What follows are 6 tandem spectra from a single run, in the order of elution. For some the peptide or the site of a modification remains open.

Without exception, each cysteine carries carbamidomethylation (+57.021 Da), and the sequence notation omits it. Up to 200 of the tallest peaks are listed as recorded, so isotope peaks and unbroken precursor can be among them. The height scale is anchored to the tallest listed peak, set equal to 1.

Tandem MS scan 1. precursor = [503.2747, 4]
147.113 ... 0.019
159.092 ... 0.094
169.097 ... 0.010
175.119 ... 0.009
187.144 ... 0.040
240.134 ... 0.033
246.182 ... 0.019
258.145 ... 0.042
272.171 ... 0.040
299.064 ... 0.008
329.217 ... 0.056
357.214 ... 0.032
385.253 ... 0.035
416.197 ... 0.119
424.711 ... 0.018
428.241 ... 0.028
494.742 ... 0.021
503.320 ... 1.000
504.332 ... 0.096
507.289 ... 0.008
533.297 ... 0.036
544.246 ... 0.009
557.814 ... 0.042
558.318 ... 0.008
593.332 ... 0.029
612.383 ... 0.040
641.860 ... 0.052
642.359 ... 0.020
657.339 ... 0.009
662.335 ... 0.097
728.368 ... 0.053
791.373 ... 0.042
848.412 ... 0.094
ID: GYSHVLAPATTN[Deamidated]GKNILPR, probability 90%
Chemical formula: C89H144N26O27
Calculated mass: 2009.0694 Da
Precursor error: +0.1 ppm
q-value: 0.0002
Organism: Pseudomonas putida
Residues whose order the peaks leave open: G1-V5, T11-K14, N15-I16
Fragment annotation: 175.119 -> y(1)+ +R; 272.171 -> y(2)+ +P; 385.253 -> y(3)+ +L; 612.383 -> y(5)+ +NI; 507.289 -> y(9)++; 557.814 -> y(10)++ +T; 593.332 -> y(11)++ +A; 641.860 -> y(12)++ +P; 428.241 -> y(12)+++; 544.246 -> b(5)+; 657.339 -> b(6)+ +L; 728.368 -> b(7)+ +A; 240.134 -> int APA; 558.318 -> y(10)++ 13C; 642.359 -> y(12)++ 13C

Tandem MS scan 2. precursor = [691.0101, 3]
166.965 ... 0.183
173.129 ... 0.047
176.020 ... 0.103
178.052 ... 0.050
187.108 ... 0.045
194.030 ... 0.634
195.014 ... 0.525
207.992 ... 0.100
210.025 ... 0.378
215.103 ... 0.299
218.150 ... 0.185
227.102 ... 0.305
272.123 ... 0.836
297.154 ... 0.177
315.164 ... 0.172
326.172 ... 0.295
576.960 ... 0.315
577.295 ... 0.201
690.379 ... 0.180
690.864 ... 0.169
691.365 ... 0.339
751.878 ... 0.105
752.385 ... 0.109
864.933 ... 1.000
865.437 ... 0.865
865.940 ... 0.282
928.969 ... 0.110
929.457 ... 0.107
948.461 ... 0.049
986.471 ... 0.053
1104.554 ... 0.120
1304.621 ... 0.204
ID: VDGAPQ[Deamidated]VVAEGVSKEAAEDAK, probability 85%
Chemical formula: C87H143N23O35
Calculated mass: 2070.0117 Da
Precursor error: -1.6 ppm
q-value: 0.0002
Organism: Pseudomonas putida
Residues whose order the peaks leave open: P5-Q6, A9-E10, G11-V12, S13-D19, A20-K21
Fragment annotation: 218.150 -> y(2)+ +AK; 948.461 -> y(9)+; 1104.554 -> y(11)+ +GV; 1304.621 -> y(13)+ +AE; 751.878 -> y(15)++ +VV; 864.933 -> y(17)++ +PQ[Deamidated]; 928.969 -> y(19)++ +GA; 986.471 -> y(20)++ +D; 215.103 -> b(2)+ +VD; 272.123 -> b(3)+ +G; 315.164 -> y(3)-H2O+; 187.108 -> a(2)+; 227.102 -> int PQ[Deamidated]; 326.172 -> int PQ[Deamidated]V; 752.385 -> y(15)++ 13C; 865.437 -> y(17)++ 13C; 865.940 -> y(17)++ 13C2

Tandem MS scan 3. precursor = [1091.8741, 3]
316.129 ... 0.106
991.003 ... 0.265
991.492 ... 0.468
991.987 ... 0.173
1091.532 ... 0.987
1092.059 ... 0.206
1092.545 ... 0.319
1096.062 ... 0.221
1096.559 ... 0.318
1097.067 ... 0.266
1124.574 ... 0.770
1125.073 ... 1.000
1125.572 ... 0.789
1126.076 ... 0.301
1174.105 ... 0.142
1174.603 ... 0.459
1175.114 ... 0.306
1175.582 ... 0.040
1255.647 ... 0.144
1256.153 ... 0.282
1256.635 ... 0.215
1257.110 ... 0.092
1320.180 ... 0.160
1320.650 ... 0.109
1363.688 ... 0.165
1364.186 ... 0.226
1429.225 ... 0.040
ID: WEVMSGAYVGPLPGPCAPWYARPAVTQGPR isolated at M+3, probability 60%
Fragment annotation: 991.003 -> y(18)++; 1096.062 -> y(20)++ +PL; 1124.574 -> y(21)++ +G; 1174.105 -> y(22)++ +V; 1255.647 -> y(23)++ +Y; 316.129 -> b(2)+ +WE; 1096.559 -> y(20)++ 13C; 1097.067 -> y(20)++ 13C2; 1125.073 -> y(21)++ 13C; 1125.572 -> y(21)++ 13C2; 1126.076 -> y(21)++ 13C3; 1174.603 -> y(22)++ 13C; 1175.114 -> y(22)++ 13C2; 1256.153 -> y(23)++ 13C

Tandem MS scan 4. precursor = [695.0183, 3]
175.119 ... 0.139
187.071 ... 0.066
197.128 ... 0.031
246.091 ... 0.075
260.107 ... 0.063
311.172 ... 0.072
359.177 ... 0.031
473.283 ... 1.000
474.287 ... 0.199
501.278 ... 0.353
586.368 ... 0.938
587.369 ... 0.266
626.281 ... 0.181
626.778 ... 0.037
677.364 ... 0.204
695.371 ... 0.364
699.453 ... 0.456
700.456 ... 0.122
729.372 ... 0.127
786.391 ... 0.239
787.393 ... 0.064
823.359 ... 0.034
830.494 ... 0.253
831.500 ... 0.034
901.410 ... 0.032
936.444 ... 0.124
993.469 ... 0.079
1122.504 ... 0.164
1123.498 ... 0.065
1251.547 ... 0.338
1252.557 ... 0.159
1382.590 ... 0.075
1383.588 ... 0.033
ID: MQFREMLGEEMLIGQLR isolated at M+2, probability 98%
Chemical formula: C89H149N25O26S3
Calculated mass: 2080.0268 Da
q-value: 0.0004
Organism: Pseudomonas putida
Residues whose order the peaks leave open: M1-Q2, F3-M6, G14-L16
Fragment annotation: 175.119 -> y(1)+ +R; 473.283 -> y(4)+ +GQL; 586.368 -> y(5)+ +I; 699.453 -> y(6)+ +L; 830.494 -> y(7)+ +M; 260.107 -> b(2)+ +MQ; 823.359 -> b(6)+; 936.444 -> b(7)+ +L; 993.469 -> b(8)+ +G; 1122.504 -> b(9)+ +E; 1251.547 -> b(10)+ +E; 626.281 -> b(10)++; 1382.590 -> b(11)+ +M; 187.071 -> int GE; 474.287 -> y(4)+ 13C; 587.369 -> y(5)+ 13C; 626.778 -> b(10)++ 13C; 700.456 -> y(6)+ 13C; 831.500 -> y(7)+ 13C; 1123.498 -> b(9)+ 13C; 1252.557 -> b(10)+ 13C; 1383.588 -> b(11)+ 13C

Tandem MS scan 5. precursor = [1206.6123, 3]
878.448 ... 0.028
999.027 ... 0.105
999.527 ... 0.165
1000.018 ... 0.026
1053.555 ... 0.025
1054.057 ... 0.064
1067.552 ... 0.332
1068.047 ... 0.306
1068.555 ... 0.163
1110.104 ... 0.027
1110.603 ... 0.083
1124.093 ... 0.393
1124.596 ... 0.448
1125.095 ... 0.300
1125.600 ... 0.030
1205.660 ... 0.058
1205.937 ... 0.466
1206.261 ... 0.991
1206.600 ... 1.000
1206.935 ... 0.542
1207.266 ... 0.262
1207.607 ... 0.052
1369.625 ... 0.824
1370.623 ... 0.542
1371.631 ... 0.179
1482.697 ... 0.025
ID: HRPVGLGIMGFQDALYLQHIPYGSDAAVEFADK isolated at M+2, probability 60%
Fragment annotation: 1369.625 -> y(13)+; 1482.697 -> y(14)+ +I; 878.448 -> b(16)++; 999.027 -> b(18)++ +LQ; 1067.552 -> b(19)++ +H; 1124.093 -> b(20)++ +I; 1205.937 -> parent+++; 999.527 -> b(18)++ 13C; 1068.047 -> b(19)++ 13C; 1068.555 -> b(19)++ 13C2; 1124.596 -> b(20)++ 13C; 1125.095 -> b(20)++ 13C2; 1125.600 -> b(20)++ 13C3; 1206.261 -> parent+++ 13C; 1206.600 -> parent+++ 13C2; 1206.935 -> parent+++ 13C3; 1370.623 -> y(13)+ 13C; 1371.631 -> y(13)+ 13C2

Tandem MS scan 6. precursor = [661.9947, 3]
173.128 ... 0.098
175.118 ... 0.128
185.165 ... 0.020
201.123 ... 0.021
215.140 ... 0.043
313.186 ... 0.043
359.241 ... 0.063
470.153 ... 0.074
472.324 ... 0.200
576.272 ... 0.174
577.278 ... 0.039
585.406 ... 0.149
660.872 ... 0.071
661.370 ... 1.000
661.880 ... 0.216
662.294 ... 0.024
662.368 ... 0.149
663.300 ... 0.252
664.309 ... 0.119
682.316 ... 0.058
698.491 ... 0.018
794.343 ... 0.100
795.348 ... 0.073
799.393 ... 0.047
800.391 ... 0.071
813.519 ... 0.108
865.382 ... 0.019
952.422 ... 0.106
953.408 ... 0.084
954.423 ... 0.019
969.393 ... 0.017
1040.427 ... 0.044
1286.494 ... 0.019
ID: KFGCQ[Deamidated]TDMAMDLLILAR, probability 85%
Chemical formula: C85H142N22O26S3
Calculated mass: 1982.9628 Da
Precursor error: -0.3 ppm
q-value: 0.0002
Organism: Pseudomonas putida
Residues whose order the peaks leave open: K1-M8, L15-A16
Fragment annotation: 175.118 -> y(1)+ +R; 359.241 -> y(3)+ +LA; 472.324 -> y(4)+ +I; 585.406 -> y(5)+ +L; 698.491 -> y(6)+ +L; 813.519 -> y(7)+ +D; 969.393 -> b(8)+; 1040.427 -> b(9)+ +A; 1286.494 -> b(11)+ +MD

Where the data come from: Sample organism: Pseudomonas putida KT2440. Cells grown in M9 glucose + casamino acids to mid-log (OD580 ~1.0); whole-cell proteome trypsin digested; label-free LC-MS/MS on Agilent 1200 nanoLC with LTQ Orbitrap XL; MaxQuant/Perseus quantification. Sample conditions: strain: PaW85 (KT2440 isogenic); material: whole cells; genotype: rluA deletion; medium: M9 glucose + casamino acids; time: mid-log phase. Protein digestion was performed with trypsin. The instrument in this experiment was LTQ Orbitrap XL.